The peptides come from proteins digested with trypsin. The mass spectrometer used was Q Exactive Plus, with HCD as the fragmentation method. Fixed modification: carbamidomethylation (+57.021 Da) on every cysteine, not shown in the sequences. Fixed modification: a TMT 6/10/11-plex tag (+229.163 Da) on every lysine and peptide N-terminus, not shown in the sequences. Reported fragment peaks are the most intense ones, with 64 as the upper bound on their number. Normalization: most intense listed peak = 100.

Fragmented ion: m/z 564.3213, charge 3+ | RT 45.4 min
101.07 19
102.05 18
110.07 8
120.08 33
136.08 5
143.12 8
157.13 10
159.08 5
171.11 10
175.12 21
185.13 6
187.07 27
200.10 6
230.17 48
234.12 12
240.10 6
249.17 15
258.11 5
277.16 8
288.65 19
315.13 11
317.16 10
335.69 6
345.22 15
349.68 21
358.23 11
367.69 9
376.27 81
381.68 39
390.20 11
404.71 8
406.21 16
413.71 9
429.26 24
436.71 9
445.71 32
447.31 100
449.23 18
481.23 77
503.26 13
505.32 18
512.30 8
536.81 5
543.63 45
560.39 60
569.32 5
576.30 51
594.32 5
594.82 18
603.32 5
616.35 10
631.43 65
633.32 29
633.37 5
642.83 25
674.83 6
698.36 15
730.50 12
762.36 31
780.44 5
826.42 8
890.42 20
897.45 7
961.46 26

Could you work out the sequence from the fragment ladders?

The precursor ion at m/z 564.3213 carries charge 3+, so its neutral mass is 1689.942 Da.

y series | from C-terminus | start H2O + H+ (19.018):
y1 376.27: +357.25 = K(+229.16)
y2 447.31: +71.04 = A
y3 560.39: +113.08 = L/I
y4 631.43: +71.04 = A
y5 730.50: +99.07 = V
From: last y ion; to: whole peptide (MH+); difference: 960.45 = an unread stretch

b ladder as read from the N-terminus, with a proton (1.007) as the base:
b1 358.23: +357.22 = Q with the terminal +229.16
b2 429.26: +71.03 = A
b3 576.30: +147.04 = M(+15.99)
b4 633.32: +57.02 = G
b5 762.36: +129.04 = E
b6 890.42: +128.06 = Q
b7 961.46: +71.04 = A

Answer: the peptide is QAM(ox)GEQAVALAK, with calculated mass 1689.949 Da. The ladders do not distinguish L from I.

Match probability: 0.99
Peak identities:
376.27,y1+
447.31,y2+
560.39,y3+
631.43,y4+
730.50,y5+
358.23,b1+
429.26,b2+
576.30,b3+
633.32,b4+
762.36,b5+
890.42,b6+
961.46,b7+
512.30,b3-CH4SO+
569.32,b4-CH4SO+
698.36,b5-CH4SO+
826.42,b6-CH4SO+
315.13,internal GEQ
101.07,Imm-Q
102.05,Imm-E
230.17,whole tag